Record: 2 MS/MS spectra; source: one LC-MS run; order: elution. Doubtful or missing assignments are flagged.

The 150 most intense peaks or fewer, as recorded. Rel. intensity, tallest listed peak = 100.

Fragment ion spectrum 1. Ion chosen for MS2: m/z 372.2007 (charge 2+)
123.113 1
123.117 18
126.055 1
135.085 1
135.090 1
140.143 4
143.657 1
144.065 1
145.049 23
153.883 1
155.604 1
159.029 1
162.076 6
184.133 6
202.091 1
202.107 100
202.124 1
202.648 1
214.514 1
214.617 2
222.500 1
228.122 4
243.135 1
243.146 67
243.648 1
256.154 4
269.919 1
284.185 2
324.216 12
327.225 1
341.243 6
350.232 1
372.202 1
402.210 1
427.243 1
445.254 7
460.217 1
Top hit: none found

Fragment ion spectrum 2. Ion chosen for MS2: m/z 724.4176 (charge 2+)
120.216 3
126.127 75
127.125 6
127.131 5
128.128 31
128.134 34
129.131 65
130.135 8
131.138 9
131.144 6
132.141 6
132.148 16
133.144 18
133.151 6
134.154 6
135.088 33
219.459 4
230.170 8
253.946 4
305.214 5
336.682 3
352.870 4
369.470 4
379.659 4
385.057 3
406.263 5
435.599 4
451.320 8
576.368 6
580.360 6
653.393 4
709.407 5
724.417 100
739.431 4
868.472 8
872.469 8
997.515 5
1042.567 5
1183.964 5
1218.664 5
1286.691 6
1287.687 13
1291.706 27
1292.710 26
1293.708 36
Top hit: [TMTpro]-TGIYEEK[TMTpro]
Match confidence: 85%
Other contenders: anything else 15%
Formula: C53[13C]14H108N10[15N]4O20
Cleavages seen: 5 of 6
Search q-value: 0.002
Annotation: 126.127 [reporter]; 127.125 [reporter]; 127.131 [reporter]; 128.128 [reporter]; 128.134 [reporter]; 129.131 [reporter]; 130.135 [reporter]; 131.138 [reporter]; 131.144 [reporter]; 132.141 [reporter]; 132.148 [reporter]; 133.144 [reporter]; 133.151 [reporter]; 134.154 [reporter]; 305.214 [cleaved tag]; 406.263 [b(1)]; 451.320 [y(1)]; 576.368 [b(3)]; 580.360 [y(2)]; 709.407 [y(3)]; 724.417 [parent^2+]; 739.431 [b(4)]; 868.472 [b(5)]; 872.469 [y(4)]; 997.515 [b(6)]; 1042.567 [y(6)]

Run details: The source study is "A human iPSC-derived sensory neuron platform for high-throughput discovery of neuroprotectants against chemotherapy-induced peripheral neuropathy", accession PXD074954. Source species: Homo sapiens. Recorded for this sample: run type: fraction series; extract: Fe-NTA phosphopeptide enrichment; fraction: 15. Proteins were proteolysed with trypsin. These are HCD spectra acquired on Orbitrap Ascend.